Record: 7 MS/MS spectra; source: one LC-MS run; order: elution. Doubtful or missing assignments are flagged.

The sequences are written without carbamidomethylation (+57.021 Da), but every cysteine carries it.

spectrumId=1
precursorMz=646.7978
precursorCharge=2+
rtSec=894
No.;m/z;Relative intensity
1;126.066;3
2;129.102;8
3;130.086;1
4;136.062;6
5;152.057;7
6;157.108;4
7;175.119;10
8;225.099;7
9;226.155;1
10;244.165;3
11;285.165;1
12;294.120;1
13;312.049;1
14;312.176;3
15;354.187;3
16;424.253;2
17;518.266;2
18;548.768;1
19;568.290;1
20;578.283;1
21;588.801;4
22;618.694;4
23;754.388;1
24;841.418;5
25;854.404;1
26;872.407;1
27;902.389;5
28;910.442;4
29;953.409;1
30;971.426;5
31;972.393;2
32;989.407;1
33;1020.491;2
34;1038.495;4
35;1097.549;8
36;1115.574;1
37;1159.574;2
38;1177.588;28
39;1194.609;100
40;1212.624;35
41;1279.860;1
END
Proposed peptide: RQS(+79.97)SHVQSQR
Assignment confidence: fairly confident
Other contenders: none
PTMs: phosphorylation on S3 | Molecular formula: C47H82N21O20P | Calculated mass: 1291.5783 Da | Error: +2.2 ppm | Backbone bonds with an ion: 5 of 9 | Neutral mass: 1291.581 Da
Peak annotations: [(175.119, "y1"), (518.266, "y4"), (754.388, "y6"), (841.418, "y7"), (285.165, "b2"), (157.108, "y1-H2O"), (910.442, "y8-H3PO4"), (1038.495, "y9-H3PO4"), (354.187, "b3-H3PO4"), (578.283, "b5-H3PO4"), (972.393, "b8-H2O"), (1020.491, "b9-H3PO4")]

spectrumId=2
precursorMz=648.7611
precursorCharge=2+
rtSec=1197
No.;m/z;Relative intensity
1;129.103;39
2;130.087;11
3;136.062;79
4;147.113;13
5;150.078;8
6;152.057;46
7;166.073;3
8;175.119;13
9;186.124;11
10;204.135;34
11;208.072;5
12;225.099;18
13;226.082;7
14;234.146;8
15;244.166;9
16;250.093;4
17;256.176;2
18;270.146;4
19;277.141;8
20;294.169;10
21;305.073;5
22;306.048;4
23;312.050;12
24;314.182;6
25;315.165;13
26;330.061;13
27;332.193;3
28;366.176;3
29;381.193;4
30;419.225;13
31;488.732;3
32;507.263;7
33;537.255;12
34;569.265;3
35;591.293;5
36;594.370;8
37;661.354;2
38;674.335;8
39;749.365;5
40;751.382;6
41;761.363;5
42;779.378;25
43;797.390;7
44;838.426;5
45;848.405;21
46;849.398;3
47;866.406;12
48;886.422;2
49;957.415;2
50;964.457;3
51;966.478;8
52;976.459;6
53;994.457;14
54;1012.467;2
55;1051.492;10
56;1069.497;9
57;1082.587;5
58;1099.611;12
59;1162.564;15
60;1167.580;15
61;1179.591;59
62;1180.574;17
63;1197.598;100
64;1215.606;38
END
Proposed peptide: SHS(+79.97)GSSPEVDSK
Assignment confidence: fairly confident
Other contenders: none
PTMs: phosphorylation on S3 | Molecular formula: C48H78N15O25P | Calculated mass: 1295.5031 Da | Error: +3.5 ppm | Backbone bonds with an ion: 6 of 11 | Neutral mass: 1295.508 Da
Peak annotations: [(147.113, "y1"), (234.146, "y2"), (674.335, "y6"), (761.363, "y7"), (381.193, "y7++"), (848.405, "y8"), (225.099, "b2"), (129.103, "y1-H2O"), (130.087, "y1-NH3")]

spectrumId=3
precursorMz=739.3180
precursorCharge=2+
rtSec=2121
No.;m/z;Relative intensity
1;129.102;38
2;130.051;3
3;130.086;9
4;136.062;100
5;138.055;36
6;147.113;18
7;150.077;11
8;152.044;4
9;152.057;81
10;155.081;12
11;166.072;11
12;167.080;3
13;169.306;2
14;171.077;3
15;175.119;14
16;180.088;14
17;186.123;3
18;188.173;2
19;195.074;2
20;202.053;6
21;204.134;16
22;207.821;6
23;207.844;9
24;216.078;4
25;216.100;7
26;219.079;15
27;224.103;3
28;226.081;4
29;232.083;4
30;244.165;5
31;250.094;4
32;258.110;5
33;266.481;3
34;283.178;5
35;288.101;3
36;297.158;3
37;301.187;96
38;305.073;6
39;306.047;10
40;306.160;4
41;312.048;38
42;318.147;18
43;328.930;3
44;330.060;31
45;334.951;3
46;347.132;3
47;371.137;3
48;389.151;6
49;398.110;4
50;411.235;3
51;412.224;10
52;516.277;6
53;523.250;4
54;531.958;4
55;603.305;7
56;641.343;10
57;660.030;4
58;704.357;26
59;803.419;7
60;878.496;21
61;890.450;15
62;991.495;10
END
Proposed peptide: AM(+15.99)S(+79.97)TTSVTSSQPGK
Assignment confidence: leaning
Other contenders: AM(+15.99)ST(+79.97)TSVTSSQPGK, doubtful
The doubt is over which residue is modified.
Neutral mass: 1476.621 Da
Peak annotations under the best match: [(147.113, "y1"), (204.134, "y2"), (301.187, "y3"), (516.277, "y5"), (603.305, "y6"), (704.357, "y7"), (803.419, "y8"), (890.450, "y9"), (991.495, "y10"), (219.079, "b2"), (129.102, "y1-H2O"), (130.086, "y1-NH3"), (186.123, "y2-H2O"), (283.178, "y3-H2O"), (411.235, "y4-H2O"), (412.224, "y4-NH3"), (155.081, "b2-CH4SO"), (288.101, "b3-H3PO4"), (389.151, "b4-H3PO4")]

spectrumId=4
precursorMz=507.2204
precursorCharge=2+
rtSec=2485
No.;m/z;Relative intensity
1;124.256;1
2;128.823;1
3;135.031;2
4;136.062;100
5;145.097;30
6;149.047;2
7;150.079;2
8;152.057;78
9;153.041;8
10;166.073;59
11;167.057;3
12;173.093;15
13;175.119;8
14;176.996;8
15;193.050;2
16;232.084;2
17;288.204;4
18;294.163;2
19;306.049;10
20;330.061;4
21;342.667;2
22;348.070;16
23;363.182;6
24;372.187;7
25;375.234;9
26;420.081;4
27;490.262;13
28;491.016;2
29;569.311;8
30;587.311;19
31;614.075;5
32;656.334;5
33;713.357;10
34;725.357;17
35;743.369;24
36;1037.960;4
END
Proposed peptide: TASS(+79.97)PDSLR
Assignment confidence: fairly confident
Other contenders: TAS(+79.97)SPDSLR, doubtful
The doubt is over which residue is modified.
PTMs: phosphorylation on S4 | Molecular formula: C37H65N12O19P | Calculated mass: 1012.4227 Da | Error: +3.5 ppm | Backbone bonds with an ion: 6 of 8 | Neutral mass: 1012.426 Da
Peak annotations under the best match: [(175.119, "y1"), (288.204, "y2"), (375.234, "y3"), (490.262, "y4"), (587.311, "y5"), (294.163, "y5++"), (173.093, "b2"), (569.311, "y5-H2O"), (656.334, "y6-H3PO4"), (743.369, "y7-H3PO4"), (372.187, "y7-H3PO4++"), (145.097, "a2")]

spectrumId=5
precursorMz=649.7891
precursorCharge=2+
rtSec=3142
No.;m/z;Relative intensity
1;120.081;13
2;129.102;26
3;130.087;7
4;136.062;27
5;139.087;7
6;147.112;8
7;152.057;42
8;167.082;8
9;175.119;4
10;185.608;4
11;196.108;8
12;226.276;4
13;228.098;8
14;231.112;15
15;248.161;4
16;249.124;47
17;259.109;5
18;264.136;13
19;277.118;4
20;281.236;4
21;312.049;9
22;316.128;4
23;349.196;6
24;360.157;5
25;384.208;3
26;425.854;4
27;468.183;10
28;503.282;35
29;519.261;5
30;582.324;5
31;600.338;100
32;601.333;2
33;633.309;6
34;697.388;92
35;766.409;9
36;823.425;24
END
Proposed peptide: EFTGS(+79.97)PPPSATK
Assignment confidence: confident
Other contenders: none
PTMs: phosphorylation on S5 | Molecular formula: C54H84N13O22P | Calculated mass: 1297.5591 Da | Error: +3.5 ppm | Backbone bonds with an ion: 6 of 11 | Neutral mass: 1297.564 Da
Peak annotations: [(147.112, "y1"), (248.161, "y2"), (503.282, "y5"), (600.338, "y6"), (697.388, "y7"), (349.196, "y7++"), (277.118, "b2"), (129.102, "y1-H2O"), (130.087, "y1-NH3"), (582.324, "y6-H2O"), (766.409, "y8-H3PO4"), (823.425, "y9-H3PO4"), (259.109, "b2-H2O"), (360.157, "b3-H2O"), (249.124, "a2"), (120.081, "immonium F")]

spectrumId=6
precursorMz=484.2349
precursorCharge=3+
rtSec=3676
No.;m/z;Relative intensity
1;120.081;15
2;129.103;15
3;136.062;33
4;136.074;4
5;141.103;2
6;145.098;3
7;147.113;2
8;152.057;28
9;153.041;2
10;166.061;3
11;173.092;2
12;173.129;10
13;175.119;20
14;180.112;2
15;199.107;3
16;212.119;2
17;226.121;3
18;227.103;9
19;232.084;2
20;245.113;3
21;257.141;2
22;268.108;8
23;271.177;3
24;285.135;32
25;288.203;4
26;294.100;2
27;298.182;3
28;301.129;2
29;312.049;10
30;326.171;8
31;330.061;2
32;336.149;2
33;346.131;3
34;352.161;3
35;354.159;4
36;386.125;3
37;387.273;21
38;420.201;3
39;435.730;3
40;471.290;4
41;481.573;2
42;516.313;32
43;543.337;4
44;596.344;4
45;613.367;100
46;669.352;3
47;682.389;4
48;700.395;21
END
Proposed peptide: FHS(+79.97)GNKSPEVLR
Assignment confidence: fairly confident
Other contenders: FHSGNKS(+79.97)PEVLR, doubtful
The doubt is over which residue is modified.
PTMs: phosphorylation on S3 | Molecular formula: C60H96N19O21P | Calculated mass: 1449.6766 Da | Error: +4.3 ppm | Backbone bonds with an ion: 7 of 11 | Neutral mass: 1449.683 Da
Peak annotations under the best match: [(175.119, "y1"), (288.203, "y2"), (387.273, "y3"), (516.313, "y4"), (613.367, "y5"), (700.395, "y6"), (285.135, "b2"), (271.177, "y2-NH3"), (596.344, "y5-NH3"), (298.182, "y5-H2O++"), (682.389, "y6-H2O"), (354.159, "b3-H3PO4"), (257.141, "a2"), (199.107, "int(PE-CO)"), (227.103, "int(PE)"), (326.171, "int(PEV)"), (120.081, "immonium F")]

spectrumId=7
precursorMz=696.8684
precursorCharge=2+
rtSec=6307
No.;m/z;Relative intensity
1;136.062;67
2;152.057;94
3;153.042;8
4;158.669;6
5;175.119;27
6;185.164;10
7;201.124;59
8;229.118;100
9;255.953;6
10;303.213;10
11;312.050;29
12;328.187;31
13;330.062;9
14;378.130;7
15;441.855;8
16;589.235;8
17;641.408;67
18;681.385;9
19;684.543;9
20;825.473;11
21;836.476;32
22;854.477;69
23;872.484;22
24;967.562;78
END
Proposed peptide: DLVLGSS(+79.97)PQLKR
Assignment confidence: leaning
Other contenders: DLVLGS(+79.97)SPQLKR, doubtful
The doubt is over which residue is modified.
Neutral mass: 1391.722 Da
Peak annotations under the best match: [(175.119, "y1"), (303.213, "y2"), (641.408, "y5"), (229.118, "b2"), (328.187, "b3"), (854.477, "y8-H3PO4"), (967.562, "y9-H3PO4"), (201.124, "a2")]

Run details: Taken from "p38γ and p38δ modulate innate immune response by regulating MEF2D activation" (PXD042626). Sample species: Mus musculus. Digestion protease: trypsin. Analysis was carried out on Q Exactive HF.